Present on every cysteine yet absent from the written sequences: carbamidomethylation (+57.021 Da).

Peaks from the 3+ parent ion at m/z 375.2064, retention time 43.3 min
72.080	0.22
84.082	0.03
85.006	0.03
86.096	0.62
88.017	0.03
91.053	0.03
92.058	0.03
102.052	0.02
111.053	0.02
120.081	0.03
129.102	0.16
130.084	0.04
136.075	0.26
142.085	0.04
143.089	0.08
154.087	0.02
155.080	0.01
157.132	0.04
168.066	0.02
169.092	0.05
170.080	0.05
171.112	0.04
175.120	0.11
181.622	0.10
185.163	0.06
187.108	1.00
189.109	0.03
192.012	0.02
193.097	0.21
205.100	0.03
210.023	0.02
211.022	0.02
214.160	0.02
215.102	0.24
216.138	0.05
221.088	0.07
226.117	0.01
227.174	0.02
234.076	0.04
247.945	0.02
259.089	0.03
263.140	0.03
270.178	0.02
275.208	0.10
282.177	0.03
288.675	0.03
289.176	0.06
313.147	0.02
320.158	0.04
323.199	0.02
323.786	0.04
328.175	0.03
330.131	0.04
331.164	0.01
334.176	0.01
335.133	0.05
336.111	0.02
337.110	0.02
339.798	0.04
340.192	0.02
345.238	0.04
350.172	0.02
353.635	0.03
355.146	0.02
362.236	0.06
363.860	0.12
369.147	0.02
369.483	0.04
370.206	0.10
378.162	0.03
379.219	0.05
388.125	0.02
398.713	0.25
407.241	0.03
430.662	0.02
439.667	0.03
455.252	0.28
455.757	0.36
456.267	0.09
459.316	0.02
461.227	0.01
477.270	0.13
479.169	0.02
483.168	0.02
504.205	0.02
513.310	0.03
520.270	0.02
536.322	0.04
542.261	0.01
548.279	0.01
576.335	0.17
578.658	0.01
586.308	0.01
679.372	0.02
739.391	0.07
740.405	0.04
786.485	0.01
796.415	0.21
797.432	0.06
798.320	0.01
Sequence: DVLGYVDSKK, probability 99%
Modified residues: none; Formula: C50H82N12O17; Precursor mass error: +4.7 ppm; Explained intensity: 58%; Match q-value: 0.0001; From protein: Small ribosomal subunit protein eS4 (rps4E, I3R7P7); Observed mass: 1122.597 Da
Annotation:
72.080  immonium V
84.082  immonium K-NH3
86.096  immonium L/I
129.102  y1-H2O
136.075  immonium Y
171.112  int. LG
181.622  y3²⁺
187.108  a2
215.102  b2
263.140  int. YV
275.208  y2
288.675  y5²⁺
320.158  int. GYV
331.164  int. DSK
334.176  int. LGY
362.236  y3
370.206  y6²⁺
398.713  y7²⁺
455.252  y8²⁺
477.270  y4
548.279  b5
576.335  y5
739.391  y6
796.415  y7

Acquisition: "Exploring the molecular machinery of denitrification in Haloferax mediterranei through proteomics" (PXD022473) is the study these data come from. The sample originates from Haloferax mediterranei ATCC 33500. The sample: strain: R-4 (ATCC 33500); material: membrane fraction (detergent micelles); genotype: wild type; treatment: anaerobic with 50 mM nitrate (denitrifying); time: 6 days anaerobic incubation; medium: 20% salt water with 0.5% yeast extract; extract: Triton X-100 solubilised membrane proteins; method: reversed-phase peptide LC, positive ESI QTOF, Auto MS/MS. Digested with trypsin. The technique used to fragment the peptides was CID.